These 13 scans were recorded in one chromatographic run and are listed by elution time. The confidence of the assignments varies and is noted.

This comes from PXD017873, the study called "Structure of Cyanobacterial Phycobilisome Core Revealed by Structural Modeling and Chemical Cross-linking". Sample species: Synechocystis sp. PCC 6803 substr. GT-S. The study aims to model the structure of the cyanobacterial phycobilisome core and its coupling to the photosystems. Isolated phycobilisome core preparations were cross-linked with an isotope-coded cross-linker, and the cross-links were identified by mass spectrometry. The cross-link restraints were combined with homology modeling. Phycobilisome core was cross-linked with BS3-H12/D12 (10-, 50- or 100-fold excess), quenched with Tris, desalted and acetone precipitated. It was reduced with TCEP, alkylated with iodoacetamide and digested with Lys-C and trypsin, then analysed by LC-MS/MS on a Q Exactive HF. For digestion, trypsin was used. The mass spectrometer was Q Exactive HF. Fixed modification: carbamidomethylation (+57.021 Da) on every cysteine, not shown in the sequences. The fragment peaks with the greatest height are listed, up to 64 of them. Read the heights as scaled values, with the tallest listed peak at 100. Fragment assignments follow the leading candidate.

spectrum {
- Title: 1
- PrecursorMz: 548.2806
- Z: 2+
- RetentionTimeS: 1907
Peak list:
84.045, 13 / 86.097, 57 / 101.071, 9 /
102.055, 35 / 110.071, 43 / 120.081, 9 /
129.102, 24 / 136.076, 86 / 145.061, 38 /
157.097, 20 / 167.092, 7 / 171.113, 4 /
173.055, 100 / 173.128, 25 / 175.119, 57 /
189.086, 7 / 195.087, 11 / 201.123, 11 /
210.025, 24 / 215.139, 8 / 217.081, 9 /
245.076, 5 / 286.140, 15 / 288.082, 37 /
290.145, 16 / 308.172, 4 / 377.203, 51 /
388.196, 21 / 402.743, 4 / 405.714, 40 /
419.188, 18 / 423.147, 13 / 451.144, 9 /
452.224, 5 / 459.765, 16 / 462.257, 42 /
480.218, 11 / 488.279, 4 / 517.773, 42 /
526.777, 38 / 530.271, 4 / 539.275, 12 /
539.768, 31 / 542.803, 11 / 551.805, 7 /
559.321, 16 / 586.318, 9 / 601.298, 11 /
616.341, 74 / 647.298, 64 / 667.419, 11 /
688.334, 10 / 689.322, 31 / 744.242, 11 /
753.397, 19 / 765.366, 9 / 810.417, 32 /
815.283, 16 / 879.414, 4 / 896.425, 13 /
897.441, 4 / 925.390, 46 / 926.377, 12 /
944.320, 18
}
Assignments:
* 175.12 = y1 +R
* 488.28 = y4 +LAE
* 559.32 = y5 +A
* 616.34 = y6 +G
* 753.40 = y7 +H
* 377.20 = y7^2
* 810.42 = y8 +G
* 405.71 = y8^2
* 462.26 = y9^2 +I
* 173.06 = b1 +(carb)-E
* 286.14 = b2 +I
* 480.22 = b4 +GH
* 452.22 = b9-18^2
* 145.06 = a1
* 539.28 = precursor-18^2
* 539.77 = precursor-17^2
* 167.09 = int. GH-28
* 171.11 = int. IG
* 195.09 = int. GH
* 308.17 = int. IGH
* 84.05 = imm(E-18)
* 86.10 = imm(L/I)
* 102.06 = imm(E)
* 110.07 = imm(H)
Call: (carb)-EIGHGALAER [90%]
Modified residues: carbamylation on the N-terminus | Bond coverage: 7 of 9

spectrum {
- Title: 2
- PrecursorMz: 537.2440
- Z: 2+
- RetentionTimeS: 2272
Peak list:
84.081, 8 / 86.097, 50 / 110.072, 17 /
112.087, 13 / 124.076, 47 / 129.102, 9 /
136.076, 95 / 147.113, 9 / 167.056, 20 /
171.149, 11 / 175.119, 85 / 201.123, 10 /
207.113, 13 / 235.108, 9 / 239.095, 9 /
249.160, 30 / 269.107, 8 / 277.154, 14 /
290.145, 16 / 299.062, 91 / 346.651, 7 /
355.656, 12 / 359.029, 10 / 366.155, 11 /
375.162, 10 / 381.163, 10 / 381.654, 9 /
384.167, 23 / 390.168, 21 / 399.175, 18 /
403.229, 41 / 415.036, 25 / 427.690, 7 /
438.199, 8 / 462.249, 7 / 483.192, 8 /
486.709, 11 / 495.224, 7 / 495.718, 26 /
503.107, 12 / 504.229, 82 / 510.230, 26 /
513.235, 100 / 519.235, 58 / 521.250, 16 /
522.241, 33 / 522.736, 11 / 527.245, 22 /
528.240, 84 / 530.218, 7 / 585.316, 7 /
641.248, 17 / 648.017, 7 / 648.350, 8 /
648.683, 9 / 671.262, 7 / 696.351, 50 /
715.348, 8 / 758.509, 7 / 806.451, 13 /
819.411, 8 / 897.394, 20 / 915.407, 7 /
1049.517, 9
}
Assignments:
* 175.12 = y1 +R
* 290.15 = y2 +D
* 403.23 = y3 +L
* 355.66 = y6^2 +PGE(al)
* 399.18 = y7^2 +S
* 277.15 = b2 +YL
* 671.26 = b6
* 346.65 = y6-18^2
* 390.17 = y7-18^2
* 249.16 = a2
* 528.24 = precursor-18^2
* 86.10 = imm(L/I)
* 112.09 = imm(R-17)
* 136.08 = imm(Y)
Call: YLSPGELDR plus an aluminium ion in place of three protons (+23.958 Da), site not determined [90%]

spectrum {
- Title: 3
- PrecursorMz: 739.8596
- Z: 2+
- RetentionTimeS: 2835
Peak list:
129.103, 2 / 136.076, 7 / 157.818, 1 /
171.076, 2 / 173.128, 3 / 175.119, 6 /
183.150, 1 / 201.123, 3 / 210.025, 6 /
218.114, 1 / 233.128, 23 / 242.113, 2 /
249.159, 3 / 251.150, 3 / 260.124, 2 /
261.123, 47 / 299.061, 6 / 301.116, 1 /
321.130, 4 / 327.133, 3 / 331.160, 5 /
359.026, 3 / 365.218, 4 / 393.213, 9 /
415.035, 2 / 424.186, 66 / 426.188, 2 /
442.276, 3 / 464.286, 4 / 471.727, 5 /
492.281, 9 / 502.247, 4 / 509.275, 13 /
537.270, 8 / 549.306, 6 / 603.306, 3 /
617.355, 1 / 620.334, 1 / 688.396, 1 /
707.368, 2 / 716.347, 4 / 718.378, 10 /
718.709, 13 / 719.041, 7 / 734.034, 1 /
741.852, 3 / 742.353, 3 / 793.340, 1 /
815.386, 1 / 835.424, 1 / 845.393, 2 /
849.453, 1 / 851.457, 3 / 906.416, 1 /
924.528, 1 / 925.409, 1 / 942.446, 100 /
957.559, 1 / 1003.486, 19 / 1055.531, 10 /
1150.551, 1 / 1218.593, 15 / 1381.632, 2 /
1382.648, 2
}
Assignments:
* 175.12 = y1 +R
* 442.28 = y4 +PIG
* 716.35 = y6 +NC
* 845.39 = y7 +E
* 942.45 = y8 +P
* 471.73 = y8^2
* 1055.53 = y9 +I
* 1218.59 = y10 +Y
* 261.12 = b2 +PY
* 424.19 = b3 +Y
* 537.27 = b4 +I
* 233.13 = a2
* 509.28 = a4
* 327.13 = int. YY
* 136.08 = imm(Y)
Call: PYYIPENCPIGR [99%]
Modified residues: only the fixed ones | Bond coverage: 7 of 11

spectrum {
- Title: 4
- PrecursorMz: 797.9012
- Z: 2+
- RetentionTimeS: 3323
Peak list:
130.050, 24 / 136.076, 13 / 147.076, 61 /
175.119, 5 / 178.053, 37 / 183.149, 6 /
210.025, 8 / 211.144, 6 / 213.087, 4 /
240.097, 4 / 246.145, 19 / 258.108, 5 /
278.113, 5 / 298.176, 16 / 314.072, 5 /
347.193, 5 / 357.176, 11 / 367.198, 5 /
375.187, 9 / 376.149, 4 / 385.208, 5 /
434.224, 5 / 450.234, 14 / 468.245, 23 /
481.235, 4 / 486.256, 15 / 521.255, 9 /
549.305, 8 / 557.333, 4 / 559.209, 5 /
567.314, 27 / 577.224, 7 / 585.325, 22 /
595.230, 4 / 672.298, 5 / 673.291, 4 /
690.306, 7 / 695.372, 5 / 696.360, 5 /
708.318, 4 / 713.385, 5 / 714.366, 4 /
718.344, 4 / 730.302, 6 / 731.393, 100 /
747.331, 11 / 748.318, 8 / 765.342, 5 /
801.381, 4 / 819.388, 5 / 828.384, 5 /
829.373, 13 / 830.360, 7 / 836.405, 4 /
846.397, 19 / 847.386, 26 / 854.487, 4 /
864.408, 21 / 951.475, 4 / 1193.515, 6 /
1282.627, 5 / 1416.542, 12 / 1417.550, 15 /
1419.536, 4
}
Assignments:
* 147.08 = y1 +Q
* 246.15 = y2 +V
* 347.19 = y3 +T
* 434.22 = y4 +S
* 521.26 = y5 +S
* 731.39 = y7 +PI
* 595.23 = b5
* 708.32 = b6 +L
* 765.34 = b7 +G
* 864.41 = b8 +V
* 130.05 = y1-17
* 713.39 = y7-18
* 714.37 = y7-17
* 213.09 = b2-18
* 376.15 = b3-18
* 577.22 = b5-18
* 690.31 = b6-18
* 747.33 = b7-18
* 748.32 = b7-17
* 846.40 = b8-18
* 847.39 = b8-17
* 183.15 = int. PI-28
* 211.14 = int. PI
* 278.11 = int. YN
* 298.18 = int. PIS
* 375.19 = int. SSTV
* 385.21 = int. PISS
* 486.26 = int. PISST
* 585.33 = int. PISSTV
* 136.08 = imm(Y)
Call: ETYNSLGVPISSTVQ [99%]
Modified residues: none | Bond coverage: 9 of 14 | Termini: one end was not made by the enzyme

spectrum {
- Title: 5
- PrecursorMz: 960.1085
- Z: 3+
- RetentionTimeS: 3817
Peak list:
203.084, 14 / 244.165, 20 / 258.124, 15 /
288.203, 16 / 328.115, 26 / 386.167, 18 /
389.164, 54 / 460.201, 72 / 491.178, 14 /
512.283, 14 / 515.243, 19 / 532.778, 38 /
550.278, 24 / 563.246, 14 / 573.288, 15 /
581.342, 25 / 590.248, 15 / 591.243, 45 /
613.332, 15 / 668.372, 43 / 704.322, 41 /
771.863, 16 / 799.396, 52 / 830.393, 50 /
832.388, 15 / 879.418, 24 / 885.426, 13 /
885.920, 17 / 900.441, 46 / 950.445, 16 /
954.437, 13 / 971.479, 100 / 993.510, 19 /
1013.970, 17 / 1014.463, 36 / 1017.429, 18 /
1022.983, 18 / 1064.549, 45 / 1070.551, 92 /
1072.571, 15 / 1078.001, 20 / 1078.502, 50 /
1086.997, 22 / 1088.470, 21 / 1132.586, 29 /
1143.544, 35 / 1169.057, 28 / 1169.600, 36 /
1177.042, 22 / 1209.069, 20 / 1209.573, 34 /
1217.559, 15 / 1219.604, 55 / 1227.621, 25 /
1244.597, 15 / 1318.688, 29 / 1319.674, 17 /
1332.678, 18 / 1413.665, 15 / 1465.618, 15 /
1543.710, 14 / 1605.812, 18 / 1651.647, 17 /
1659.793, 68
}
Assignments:
* 512.28 = y4
* 613.33 = y5 +T
* 799.40 = y7 +GE
* 900.44 = y8 +T
* 971.48 = y9 +A
* 1070.55 = y10 +V
* 1169.60 = y11 +V
* 1332.68 = y12 +Y
* 1659.79 = y15 +PDD
* 830.39 = y15^2
* 1022.98 = y18^2 +QEQ
* 1087.00 = y19^2 +Q
* 1143.54 = y20^2 +L
* 1209.07 = y21^2 +M
* 1244.60 = y22^2 +A
* 203.08 = b2 +AM
* 389.16 = b3 +W
* 460.20 = b4 +A
* 591.24 = b5 +M
* 704.32 = b6 +L
* 832.39 = b7 +Q
* 1217.56 = b10 +QEQ
* 954.44 = y9-17
* 885.43 = y16-18^2
* 885.92 = y16-17^2
* 950.45 = y17-17^2
* 1013.97 = y18-18^2
* 1014.46 = y18-17^2
* 1078.00 = y19-18^2
* 1078.50 = y19-17^2
* 563.25 = a5
* 258.12 = int. WA
* 328.12 = int. PDD
* 386.17 = int. QQE
* 491.18 = int. PDDY
* 590.25 = int. PDDYV
* 1209.57 = y21^2 isotope
Call: AMWAMLQQEQPDDYVVATGETHEVK with an M+2 precursor [90%]
Modified residues: none | Bond coverage: 15 of 24

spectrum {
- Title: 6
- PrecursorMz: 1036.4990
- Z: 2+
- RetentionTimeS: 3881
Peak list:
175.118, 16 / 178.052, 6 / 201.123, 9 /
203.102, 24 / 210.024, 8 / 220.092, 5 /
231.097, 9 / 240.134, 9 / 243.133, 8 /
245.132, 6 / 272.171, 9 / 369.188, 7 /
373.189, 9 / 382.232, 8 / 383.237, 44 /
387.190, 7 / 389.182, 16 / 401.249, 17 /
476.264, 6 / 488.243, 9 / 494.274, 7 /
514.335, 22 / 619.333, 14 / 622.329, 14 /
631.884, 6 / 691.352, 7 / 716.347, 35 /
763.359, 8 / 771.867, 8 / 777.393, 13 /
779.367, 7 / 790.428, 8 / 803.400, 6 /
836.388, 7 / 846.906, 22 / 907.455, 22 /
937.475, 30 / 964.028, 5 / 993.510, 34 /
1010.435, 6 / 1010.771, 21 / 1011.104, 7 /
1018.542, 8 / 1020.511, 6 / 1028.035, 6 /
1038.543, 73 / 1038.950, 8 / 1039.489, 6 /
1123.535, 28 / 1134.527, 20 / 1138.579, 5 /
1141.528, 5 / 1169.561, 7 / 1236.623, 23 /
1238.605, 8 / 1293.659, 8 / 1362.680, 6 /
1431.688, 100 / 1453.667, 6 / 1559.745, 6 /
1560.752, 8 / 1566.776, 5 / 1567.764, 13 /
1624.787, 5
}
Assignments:
* 619.33 = y6
* 779.37 = y7 +C
* 836.39 = y8 +G
* 494.27 = b5
* 622.33 = b7 +GA
* 937.48 = b10 +SVE
* 1123.54 = b12 +GE
* 1236.62 = b13 +L
* 1293.66 = b14 +G
* 1453.67 = b15 +C
* 1566.78 = b16 +L
* 231.10 = y2-18
* 488.24 = y5-18
* 1560.75 = y16-18
* 476.26 = b5-18
* 691.35 = b8-18
* 790.43 = b9-18
* 803.40 = b17-18^2
* 846.91 = b18-18^2
* 387.19 = int. ASVE
Call: VAHSVGASVEGELGCLGSLET [90%]
Modified residues: only the fixed ones | Bond coverage: 8 of 20 | Termini: one end was not made by the enzyme

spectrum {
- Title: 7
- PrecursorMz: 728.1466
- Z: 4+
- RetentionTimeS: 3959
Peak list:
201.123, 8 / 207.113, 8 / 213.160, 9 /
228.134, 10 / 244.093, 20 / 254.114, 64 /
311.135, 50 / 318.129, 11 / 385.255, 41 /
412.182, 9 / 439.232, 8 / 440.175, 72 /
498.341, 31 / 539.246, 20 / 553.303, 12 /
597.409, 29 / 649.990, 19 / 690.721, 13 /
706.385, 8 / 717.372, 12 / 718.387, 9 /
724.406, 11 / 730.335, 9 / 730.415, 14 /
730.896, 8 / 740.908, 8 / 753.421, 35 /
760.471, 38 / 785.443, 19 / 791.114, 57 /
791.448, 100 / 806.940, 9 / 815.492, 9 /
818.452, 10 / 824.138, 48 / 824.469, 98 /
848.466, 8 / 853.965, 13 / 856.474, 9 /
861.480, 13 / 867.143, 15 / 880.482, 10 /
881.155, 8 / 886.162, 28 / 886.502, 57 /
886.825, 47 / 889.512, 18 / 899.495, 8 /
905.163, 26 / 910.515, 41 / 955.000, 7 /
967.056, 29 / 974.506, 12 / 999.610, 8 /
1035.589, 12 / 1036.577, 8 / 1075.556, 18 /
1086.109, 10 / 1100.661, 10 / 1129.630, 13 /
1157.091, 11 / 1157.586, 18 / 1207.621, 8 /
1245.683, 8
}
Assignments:
* 385.26 = y3 +PIR
* 498.34 = y4 +L
* 597.41 = y5 +V
* 760.47 = y6 +Y
* 889.51 = y7 +E
* 1245.68 = y10 +ENL
* 818.45 = y13^2 +RPH
* 853.97 = y14^2 +A
* 910.52 = y15^2 +I
* 967.06 = y16^2 +I
* 1035.59 = y17^2 +H
* 690.72 = y17^3
* 1086.11 = y18^2 +T
* 724.41 = y18^3
* 1129.63 = y19^2 +S
* 753.42 = y19^3
* 791.11 = y20^3 +L
* 824.14 = y21^3 +V
* 867.14 = y22^3 +E
* 886.16 = y23^3 +G
* 905.16 = y24^3 +G
* 254.11 = b3 +VN(-nh3)G
* 311.14 = b4 +G
* 440.18 = b5 +E
* 539.25 = b6 +V
* 1075.56 = b20^2
* 717.37 = b20^3
* 1157.09 = b21^2 +Y
* 412.18 = a5
* 201.12 = int. LS
* 213.16 = int. VL
* 228.13 = int. NL
* 244.09 = int. EN
* 439.23 = int. LSTH
* 791.45 = y20^3 isotope
* 824.47 = y21^3 isotope
* 886.50 = y23^3 isotope
* 1157.59 = b21^2 isotope
Call: VN(-nh3)GGEVLSTHIIARPHENLEYVLPIR [70%]

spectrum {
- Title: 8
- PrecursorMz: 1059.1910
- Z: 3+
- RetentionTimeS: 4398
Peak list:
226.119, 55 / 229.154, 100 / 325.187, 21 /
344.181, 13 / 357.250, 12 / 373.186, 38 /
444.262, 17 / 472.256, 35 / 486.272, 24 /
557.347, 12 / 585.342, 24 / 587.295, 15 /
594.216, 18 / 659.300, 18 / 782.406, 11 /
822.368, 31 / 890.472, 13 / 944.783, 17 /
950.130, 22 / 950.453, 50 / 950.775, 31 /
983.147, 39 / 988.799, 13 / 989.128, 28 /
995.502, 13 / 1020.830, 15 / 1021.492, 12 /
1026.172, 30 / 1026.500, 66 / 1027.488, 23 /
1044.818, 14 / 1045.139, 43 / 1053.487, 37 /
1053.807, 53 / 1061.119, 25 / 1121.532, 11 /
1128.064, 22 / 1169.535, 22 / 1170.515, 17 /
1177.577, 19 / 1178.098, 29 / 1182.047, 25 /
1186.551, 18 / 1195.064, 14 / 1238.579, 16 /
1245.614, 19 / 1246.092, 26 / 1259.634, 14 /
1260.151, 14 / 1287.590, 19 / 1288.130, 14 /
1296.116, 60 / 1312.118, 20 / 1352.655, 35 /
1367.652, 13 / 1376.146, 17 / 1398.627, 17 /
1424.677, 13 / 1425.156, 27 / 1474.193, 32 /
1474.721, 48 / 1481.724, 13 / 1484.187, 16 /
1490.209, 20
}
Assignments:
* 229.15 = y2 +PL
* 344.18 = y3 +D
* 659.30 = y7
* 822.37 = y8 +Y
* 1186.55 = y11 +QHV
* 1398.63 = y13 +PD
* 1121.53 = y20^2
* 1195.06 = y21^2 +F
* 1296.12 = y23^2 +TT
* 1352.66 = y24^2 +I
* 1490.21 = y26^2 +QF
* 325.19 = b3 +VPQ
* 472.26 = b4 +F
* 585.34 = b5 +I
* 995.50 = b17^2
* 1128.06 = b19^2 +QH
* 1474.19 = b26^2
* 1169.54 = y11-17
* 1287.59 = y23-17^2
* 444.26 = a4
* 557.35 = a5
* 373.19 = int. PQF
* 486.27 = int. PQFI
Call: VPQFITTFAQYDRPLPDQHVYGSGNDPL [90%]
Modified residues: none | Bond coverage: 13 of 27 | Termini: one end was not made by the enzyme

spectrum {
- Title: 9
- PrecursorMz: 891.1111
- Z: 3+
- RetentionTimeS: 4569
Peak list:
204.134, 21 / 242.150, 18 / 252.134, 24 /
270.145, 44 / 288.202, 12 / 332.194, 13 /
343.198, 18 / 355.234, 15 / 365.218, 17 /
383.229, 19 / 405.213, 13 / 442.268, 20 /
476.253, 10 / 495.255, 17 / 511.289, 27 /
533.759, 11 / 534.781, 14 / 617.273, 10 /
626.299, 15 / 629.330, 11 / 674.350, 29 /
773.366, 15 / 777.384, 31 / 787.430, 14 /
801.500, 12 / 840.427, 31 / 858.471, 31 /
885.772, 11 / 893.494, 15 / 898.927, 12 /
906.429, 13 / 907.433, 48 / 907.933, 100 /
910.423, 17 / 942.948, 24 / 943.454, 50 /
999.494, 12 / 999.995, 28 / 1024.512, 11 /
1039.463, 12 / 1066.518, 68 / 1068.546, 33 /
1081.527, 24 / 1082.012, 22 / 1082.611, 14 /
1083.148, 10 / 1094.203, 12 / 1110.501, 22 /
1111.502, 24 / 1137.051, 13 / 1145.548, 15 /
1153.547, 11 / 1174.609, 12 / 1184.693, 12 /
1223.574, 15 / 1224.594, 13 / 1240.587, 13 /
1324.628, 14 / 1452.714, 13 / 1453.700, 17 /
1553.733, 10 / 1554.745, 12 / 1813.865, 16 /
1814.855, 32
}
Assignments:
* 204.13 = y2 +GK
* 332.19 = y3 +Q
* 495.26 = y4 +Y
* 626.30 = y5 +M
* 773.37 = y6 +F
* 910.42 = y7 +H
* 1039.46 = y8 +E
* 1110.50 = y9 +A
* 1223.57 = y10 +L
* 1324.63 = y11 +T
* 1553.73 = y14 +TGA
* 777.38 = y14^2
* 1813.87 = y16 +PY
* 907.43 = y16^2
* 942.95 = y17^2 +A
* 999.49 = y18^2 +L
* 270.15 = b3 +PAT
* 383.23 = b4 +L
* 511.29 = b5 +Q
* 674.35 = b6 +Y
* 787.43 = b7 +L
* 858.47 = b8 +A
* 898.93 = y16-17^2
* 252.13 = b3-18
* 365.22 = b4-18
* 242.15 = a3
* 355.23 = a4
* 343.20 = int. TLQ
* 405.21 = int. LQY
* 476.25 = int. QYLA
* 907.93 = y16^2 isotope
* 943.45 = y17^2 isotope
* 1000.00 = y18^2 isotope
* 1111.50 = y9 isotope
* 1554.75 = y14 isotope
* 1814.86 = y16 isotope
Call: PATLQYLAPYTGATLAEHFMYQGK [99%]
Modified residues: none | Bond coverage: 17 of 23 | Termini: one end was not made by the enzyme

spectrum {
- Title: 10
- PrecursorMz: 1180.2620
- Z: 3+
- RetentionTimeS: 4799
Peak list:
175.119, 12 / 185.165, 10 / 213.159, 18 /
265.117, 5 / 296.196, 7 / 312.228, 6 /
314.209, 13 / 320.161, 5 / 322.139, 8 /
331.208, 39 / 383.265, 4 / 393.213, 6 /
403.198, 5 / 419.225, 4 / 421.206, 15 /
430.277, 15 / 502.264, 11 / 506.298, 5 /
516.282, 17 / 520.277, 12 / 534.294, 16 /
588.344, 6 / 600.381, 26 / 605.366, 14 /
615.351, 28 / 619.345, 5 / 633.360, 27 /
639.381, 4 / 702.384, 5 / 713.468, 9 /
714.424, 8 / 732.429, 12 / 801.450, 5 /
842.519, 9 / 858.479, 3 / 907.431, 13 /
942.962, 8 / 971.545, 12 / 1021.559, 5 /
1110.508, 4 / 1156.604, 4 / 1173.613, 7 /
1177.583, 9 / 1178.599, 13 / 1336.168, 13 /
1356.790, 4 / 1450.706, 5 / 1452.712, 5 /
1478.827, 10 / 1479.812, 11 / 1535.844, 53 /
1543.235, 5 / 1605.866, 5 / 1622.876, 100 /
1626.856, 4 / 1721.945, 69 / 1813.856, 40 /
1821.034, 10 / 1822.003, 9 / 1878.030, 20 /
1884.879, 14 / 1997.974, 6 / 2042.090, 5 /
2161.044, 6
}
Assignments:
* 1110.51 = y9
* 1452.71 = y13
* 1813.86 = y16 +PYT
* 907.43 = y16^2
* 1884.88 = y17 +A
* 942.96 = y17^2
* 1997.97 = y18 +L
* 2161.04 = y19 +Y
* 1336.17 = y24^2
* 1450.71 = y26^2 +ND
* 1543.24 = y28^2 +NA
* 213.16 = b2 +IV
* 312.23 = b3 +V
* 383.27 = b4 +A
* 639.38 = b7 +ANA
* 185.17 = a2
Call: IVVAANANDPATLQYLAPYTGATLAEHFMYQGK [90%]
Modified residues: none | Bond coverage: 12 of 32 | Termini: one end was not made by the enzyme

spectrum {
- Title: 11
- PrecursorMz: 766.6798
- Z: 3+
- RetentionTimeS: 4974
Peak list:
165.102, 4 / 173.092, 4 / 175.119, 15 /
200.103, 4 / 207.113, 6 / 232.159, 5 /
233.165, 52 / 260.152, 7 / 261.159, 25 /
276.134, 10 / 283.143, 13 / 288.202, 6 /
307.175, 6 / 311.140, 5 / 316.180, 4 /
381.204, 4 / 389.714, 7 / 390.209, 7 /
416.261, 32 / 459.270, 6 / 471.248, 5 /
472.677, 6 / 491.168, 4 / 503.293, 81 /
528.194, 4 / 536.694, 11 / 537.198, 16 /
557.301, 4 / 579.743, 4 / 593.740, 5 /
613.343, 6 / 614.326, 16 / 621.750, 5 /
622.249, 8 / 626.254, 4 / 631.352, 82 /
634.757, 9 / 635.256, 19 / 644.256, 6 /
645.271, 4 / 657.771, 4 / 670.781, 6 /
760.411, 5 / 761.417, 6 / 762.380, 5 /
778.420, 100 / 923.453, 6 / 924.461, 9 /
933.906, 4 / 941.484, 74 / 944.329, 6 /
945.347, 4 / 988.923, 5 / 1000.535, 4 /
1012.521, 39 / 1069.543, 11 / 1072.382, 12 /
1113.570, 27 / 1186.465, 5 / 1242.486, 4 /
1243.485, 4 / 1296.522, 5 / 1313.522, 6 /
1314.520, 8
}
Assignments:
* 175.12 = y1 +R
* 288.20 = y2 +L
* 416.26 = y4 +GA
* 503.29 = y5 +S
* 631.35 = y6 +Q
* 316.18 = y6^2
* 778.42 = y7 +F
* 389.71 = y7^2
* 941.48 = y8 +Y
* 471.25 = y8^2
* 1012.52 = y9 +A
* 1113.57 = y10 +T
* 261.16 = b2 +FL
* 1072.38 = b9
* 613.34 = y6-18
* 614.33 = y6-17
* 307.18 = y6-18^2
* 760.41 = y7-18
* 381.20 = y7-17^2
* 924.46 = y8-17
* 233.17 = a2
* 173.09 = int. TA
* 276.13 = int. FQ
* 283.14 = int. YF-28
* 311.14 = int. YF
Call: FLEGSELNELTAYFQSGALR, carrying an iron(III) ion in place of three protons (+52.911 Da) at an undetermined site [90%]

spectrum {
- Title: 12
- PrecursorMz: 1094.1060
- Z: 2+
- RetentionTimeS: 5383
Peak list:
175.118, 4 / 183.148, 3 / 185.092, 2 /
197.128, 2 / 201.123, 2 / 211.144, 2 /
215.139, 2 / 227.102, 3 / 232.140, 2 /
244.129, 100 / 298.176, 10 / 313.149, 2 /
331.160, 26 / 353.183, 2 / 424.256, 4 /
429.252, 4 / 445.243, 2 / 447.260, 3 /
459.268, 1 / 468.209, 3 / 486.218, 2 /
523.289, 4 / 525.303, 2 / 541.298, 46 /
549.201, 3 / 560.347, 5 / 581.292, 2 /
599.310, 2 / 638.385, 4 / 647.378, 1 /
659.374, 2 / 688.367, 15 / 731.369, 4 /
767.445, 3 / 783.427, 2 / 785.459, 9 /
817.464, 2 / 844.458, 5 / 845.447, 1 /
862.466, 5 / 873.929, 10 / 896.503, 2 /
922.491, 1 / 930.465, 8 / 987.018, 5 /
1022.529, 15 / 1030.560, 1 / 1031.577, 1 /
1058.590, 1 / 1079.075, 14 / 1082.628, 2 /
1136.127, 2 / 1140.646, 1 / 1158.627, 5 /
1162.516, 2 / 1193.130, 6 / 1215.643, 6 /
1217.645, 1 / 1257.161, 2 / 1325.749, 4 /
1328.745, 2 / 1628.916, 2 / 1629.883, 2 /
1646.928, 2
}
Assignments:
* 244.13 = y2 +PQ
* 331.16 = y3 +S
* 541.30 = y5 +PL
* 688.37 = y6 +F
* 1030.56 = y9 +QTL
* 1325.75 = y12 +PVV
* 447.26 = b4
* 560.35 = b5 +I
* 647.38 = b6 +S
* 862.47 = b8 +SQ
* 1058.59 = b10 +PV
* 1646.93 = b15
* 227.10 = y2-17
* 313.15 = y3-18
* 523.29 = y5-18
* 429.25 = b4-18
* 844.46 = b8-18
* 845.45 = b8-17
* 1140.65 = b11-17
* 1628.92 = b15-18
* 1629.88 = b15-17
* 183.15 = int. PL-28
* 185.09 = int. SP
* 197.13 = int. PV
* 201.12 = int. SL
* 211.14 = int. PL
* 215.14 = int. TL
* 298.18 = int. PLS
* 424.26 = int. QPVV
* 445.24 = int. FPLS
* 525.30 = int. PVVQT
* 638.39 = int. PVVQTL
Call: FVSLISSQPVVQTLFPLSPQ [99%]
Modified residues: none | Bond coverage: 10 of 19 | Termini: one end was not made by the enzyme

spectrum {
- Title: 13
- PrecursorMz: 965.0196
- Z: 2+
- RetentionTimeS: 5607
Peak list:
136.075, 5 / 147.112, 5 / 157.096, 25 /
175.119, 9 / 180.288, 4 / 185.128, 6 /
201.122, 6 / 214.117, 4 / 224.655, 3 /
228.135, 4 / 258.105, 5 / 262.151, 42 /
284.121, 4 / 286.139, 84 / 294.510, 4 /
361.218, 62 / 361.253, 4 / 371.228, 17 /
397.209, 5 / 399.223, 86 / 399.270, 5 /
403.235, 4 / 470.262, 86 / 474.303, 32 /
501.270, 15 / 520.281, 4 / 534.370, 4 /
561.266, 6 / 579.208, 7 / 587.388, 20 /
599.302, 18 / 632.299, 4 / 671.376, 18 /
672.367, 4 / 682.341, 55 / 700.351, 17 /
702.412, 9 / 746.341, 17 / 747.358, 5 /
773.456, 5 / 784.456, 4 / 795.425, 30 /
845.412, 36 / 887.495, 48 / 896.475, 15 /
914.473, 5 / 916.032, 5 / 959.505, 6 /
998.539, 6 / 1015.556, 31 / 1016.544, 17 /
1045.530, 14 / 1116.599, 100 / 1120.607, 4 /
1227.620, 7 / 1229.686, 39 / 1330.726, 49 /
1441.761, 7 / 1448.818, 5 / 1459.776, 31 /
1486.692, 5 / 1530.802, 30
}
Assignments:
* 175.12 = y1 +R
* 262.15 = y2 +S
* 361.22 = y3 +V
* 474.30 = y4 +I
* 587.39 = y5 +L
* 702.41 = y6 +D
* 773.46 = y7 +A
* 887.50 = y8 +N
* 1015.56 = y9 +Q
* 1116.60 = y10 +T
* 1229.69 = y11 +L
* 1330.73 = y12 +T
* 1459.78 = y13 +E
* 1530.80 = y14 +A
* 157.10 = b1 +(carb)-L
* 286.14 = b2 +E
* 399.22 = b3 +I
* 470.26 = b4 +A
* 599.30 = b5 +E
* 700.35 = b6 +T
* 914.47 = b8 +LT
* 1227.62 = b11 +QNA
* 1441.76 = y13-18
* 682.34 = b6-18
* 795.43 = b7-18
* 896.48 = b8-18
* 371.23 = a3
* 185.13 = int. IA
Call: (carb)-LEIAETLTQNADLIVSR [90%]
Modified residues: carbamylation on the N-terminus | Bond coverage: 16 of 16